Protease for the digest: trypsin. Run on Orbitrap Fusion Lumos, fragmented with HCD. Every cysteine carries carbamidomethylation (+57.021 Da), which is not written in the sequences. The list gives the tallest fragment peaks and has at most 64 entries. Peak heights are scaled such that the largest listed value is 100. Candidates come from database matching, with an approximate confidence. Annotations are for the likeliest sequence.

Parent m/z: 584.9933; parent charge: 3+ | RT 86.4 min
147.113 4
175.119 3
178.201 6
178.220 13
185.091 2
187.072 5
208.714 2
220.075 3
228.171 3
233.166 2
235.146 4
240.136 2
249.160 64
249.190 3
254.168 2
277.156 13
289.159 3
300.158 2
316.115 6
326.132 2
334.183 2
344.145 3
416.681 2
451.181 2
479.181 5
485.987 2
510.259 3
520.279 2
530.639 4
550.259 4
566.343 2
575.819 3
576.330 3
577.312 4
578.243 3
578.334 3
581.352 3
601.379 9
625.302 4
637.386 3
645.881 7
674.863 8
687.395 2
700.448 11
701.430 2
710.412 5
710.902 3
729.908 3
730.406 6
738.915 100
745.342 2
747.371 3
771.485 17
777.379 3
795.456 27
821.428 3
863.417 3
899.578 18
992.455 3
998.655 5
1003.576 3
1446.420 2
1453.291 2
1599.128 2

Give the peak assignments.
y1 147.113
int GE 187.072
int VK 228.171
a2 249.160
b2 277.156
int LGE 300.158
int GEE 316.115
int GEEY 479.181
int EYVK 520.279
y14^3 530.639
y5 601.379
y11^2 645.881
y6 700.448
y13-H2O^2 729.908
y13-NH3^2 730.406
y13^2 738.915
y7 771.485
y14^2 795.456
y8 899.578
y9 998.655

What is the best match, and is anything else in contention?
YLGEEYVKAVANLRK
Reliability: confident